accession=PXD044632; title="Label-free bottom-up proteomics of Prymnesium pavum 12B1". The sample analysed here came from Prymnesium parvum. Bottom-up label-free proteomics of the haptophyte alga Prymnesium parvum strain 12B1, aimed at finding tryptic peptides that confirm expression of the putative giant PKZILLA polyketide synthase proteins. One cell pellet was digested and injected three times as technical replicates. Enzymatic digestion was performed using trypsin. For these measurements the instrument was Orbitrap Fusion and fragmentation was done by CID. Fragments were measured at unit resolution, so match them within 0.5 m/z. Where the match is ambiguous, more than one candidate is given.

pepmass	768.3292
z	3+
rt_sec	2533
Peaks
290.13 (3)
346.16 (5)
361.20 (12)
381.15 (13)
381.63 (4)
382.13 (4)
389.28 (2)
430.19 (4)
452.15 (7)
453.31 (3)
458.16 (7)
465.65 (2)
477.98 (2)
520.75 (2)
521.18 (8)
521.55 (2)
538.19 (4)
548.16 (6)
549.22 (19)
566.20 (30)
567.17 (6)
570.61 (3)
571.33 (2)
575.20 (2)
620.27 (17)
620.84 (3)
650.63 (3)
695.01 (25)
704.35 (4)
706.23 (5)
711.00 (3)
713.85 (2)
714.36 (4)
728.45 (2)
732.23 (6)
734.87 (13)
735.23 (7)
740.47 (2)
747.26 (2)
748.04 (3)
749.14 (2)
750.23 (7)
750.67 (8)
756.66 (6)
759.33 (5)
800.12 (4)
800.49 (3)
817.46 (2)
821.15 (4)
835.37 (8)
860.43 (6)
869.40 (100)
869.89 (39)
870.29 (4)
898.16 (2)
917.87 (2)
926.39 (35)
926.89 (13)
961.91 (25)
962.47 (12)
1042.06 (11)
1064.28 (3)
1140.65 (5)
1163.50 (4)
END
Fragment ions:
ion	m/z
y10	1140.65
y11^2+ +V	620.27
y14^2+ +GGD	734.87
y17^2+ +PTA	869.40
y18^2+ +N	926.39
y19^2+ +A	961.91
y20^2+ +C[+57.0215]	1042.06
y20^3+	695.01
b3 +GYC[+57.0215]	381.15
b4 +A	452.15
b5 +N	566.20
b8 +PTA	835.37
b12	1163.50
b5-H2O	548.16
b5-NH3	549.22
b5 M+1	567.17
Assignment: GYC[+57.0215]ANPTAGGDVPNHPADC[+57.0215]TTK - 99%
Bonds covered: 7 of 21
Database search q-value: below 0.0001
Order not shown by the fragments: G1-Y2, P6-A8, G9-D11, P13-K22